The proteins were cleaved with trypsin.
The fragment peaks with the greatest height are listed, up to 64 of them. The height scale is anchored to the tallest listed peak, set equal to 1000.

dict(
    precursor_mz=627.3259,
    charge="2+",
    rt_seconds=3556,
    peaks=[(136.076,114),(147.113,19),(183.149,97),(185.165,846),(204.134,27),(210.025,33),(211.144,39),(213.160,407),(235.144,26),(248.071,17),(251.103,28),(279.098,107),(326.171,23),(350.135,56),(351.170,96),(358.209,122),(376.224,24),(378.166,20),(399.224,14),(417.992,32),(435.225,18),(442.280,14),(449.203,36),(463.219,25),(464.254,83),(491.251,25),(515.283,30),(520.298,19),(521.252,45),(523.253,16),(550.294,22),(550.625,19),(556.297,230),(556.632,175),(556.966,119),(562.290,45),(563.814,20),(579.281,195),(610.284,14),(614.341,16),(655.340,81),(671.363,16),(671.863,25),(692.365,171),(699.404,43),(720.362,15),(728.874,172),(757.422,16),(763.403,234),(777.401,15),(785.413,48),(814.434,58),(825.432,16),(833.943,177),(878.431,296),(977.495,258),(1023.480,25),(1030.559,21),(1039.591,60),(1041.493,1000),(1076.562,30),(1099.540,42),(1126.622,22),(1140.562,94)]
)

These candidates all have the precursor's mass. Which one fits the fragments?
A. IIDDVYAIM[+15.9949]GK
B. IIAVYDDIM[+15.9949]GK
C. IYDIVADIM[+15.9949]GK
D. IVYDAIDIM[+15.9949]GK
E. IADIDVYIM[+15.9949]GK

Candidate D. How many b and y ions does each candidate match? 6 for A, 6 for B, 7 for C, 15 for D and 5 for E.

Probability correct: 0.99
Fragment matches: 136.08 Imm-Y | 147.11 y1 | 185.17 a2 | 204.13 y2 | 213.16 b2 | 251.10 internal YD-CO | 279.10 internal YD | 350.14 internal YDA | 351.17 y3 | 358.21 b3-H2O | 376.22 b3 | 378.17 internal VYD | 449.20 internal VYDA | 463.22 internal YDAI | 464.25 y4 | 491.25 b4 | 515.28 y5-CH4SO | 521.25 y9++ | 562.29 b5 | 579.28 y5 | 692.37 y6 | 699.40 y7-CH4SO | 763.40 y7 | 814.43 y8-CH4SO | 878.43 y8 | 977.50 y9-CH4SO | 1023.48 y9-H2O | 1041.49 y9 | 1076.56 y10-CH4SO | 1140.56 y10